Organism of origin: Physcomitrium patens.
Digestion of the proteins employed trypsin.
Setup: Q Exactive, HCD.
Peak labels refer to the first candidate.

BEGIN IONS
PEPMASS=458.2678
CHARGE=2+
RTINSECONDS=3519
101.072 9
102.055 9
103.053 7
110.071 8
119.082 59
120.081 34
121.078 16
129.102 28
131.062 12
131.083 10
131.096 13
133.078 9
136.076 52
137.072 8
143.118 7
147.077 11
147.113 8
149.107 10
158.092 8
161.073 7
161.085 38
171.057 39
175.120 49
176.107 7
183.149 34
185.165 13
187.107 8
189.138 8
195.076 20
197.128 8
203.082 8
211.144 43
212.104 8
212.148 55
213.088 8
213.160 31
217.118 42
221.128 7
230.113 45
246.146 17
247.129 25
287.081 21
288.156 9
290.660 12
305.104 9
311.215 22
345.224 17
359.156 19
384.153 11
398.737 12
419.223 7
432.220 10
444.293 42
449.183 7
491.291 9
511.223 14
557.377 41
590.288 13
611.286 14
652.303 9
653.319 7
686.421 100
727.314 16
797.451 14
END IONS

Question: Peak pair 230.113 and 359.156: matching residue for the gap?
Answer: They sit 129.043 apart, and that matches glutamate (E) (residue mass 129.043).

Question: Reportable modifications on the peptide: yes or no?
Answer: No, none.

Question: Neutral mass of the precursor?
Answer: Applying (m/z − 1.00728) × 2 yields 914.521 Da.

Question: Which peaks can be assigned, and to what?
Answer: 175.120 is y(1) +R, 345.224 is y(3) +VA, 444.293 is y(4) +V, 557.377 is y(5) +I, 686.421 is y(6) +E, 230.113 is b(2) +TQ, 359.156 is b(3) +E, 158.092 is y(1)-NH3, 797.451 is y(7)-NH3, 398.737 is y(7)-H2O^2, 212.104 is b(2)-H2O, 213.088 is b(2)-NH3, 101.072 is immonium Q, 102.055 is immonium E

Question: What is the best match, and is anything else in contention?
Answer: TQEIVVAR
Est. probability: 99%

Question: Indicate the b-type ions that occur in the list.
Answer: b2 and b3.